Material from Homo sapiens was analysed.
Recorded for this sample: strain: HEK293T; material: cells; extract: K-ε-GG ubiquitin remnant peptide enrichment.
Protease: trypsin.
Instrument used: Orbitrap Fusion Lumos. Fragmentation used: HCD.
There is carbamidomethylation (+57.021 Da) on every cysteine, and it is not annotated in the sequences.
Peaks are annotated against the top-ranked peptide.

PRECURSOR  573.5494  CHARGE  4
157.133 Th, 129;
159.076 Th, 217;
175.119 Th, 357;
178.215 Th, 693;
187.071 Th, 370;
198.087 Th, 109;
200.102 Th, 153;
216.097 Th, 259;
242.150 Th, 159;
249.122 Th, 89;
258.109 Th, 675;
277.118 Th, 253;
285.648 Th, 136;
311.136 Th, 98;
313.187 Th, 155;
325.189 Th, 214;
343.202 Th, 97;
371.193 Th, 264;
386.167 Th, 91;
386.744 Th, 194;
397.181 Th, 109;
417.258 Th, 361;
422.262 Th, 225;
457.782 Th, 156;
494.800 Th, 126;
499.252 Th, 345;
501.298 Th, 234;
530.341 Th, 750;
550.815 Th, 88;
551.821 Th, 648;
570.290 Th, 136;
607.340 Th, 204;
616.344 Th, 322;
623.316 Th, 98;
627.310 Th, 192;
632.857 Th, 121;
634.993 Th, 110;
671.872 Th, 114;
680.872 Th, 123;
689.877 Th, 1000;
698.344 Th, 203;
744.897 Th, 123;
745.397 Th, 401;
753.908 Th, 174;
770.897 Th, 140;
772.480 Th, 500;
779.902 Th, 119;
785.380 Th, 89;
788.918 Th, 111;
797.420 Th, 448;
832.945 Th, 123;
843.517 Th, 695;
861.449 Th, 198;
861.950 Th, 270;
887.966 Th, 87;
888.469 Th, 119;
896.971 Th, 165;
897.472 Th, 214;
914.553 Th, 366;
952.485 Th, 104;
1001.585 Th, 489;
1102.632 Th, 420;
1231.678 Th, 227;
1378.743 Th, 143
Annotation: y1 (175.119); y2 (417.258); y3 (530.341); y4 (772.480); y4++ (386.744); y5 (843.517); y5++ (422.262); y6 (914.553); y6++ (457.782); y7 (1001.585); y7++ (501.298); y8 (1102.632); y8++ (551.821); y9 (1231.678); y9++ (616.344); y10 (1378.743); y10++ (689.877); y11++ (753.908); y12++ (797.420); y13++ (832.945); y14++ (861.449); y15++ (896.971); b2 (187.071); b3 (258.109); b4 (371.193); b5 (499.252); b6 (570.290); b7 (627.310); b8 (698.344); b9 (785.380); y9-H2O++ (607.340); y10-H2O++ (680.872); y11-H2O++ (744.897); y11-NH3++ (745.397); y15-H2O++ (887.966); y16-NH3++ (952.485); a2 (159.076); internal SQ-H2O (198.087); internal QA (200.102); internal SQ (216.097); internal LQ (242.150); internal FE-CO (249.122); internal FE (277.118); internal ALQ (313.187); y14++ 13C (861.950); y15-H2O++ 13C (888.469); y15++ 13C (897.472)
Sequence: ADALQAGASQFETSAAK[+114.0429]LK[+114.0429]R
Estimated probability: 0.80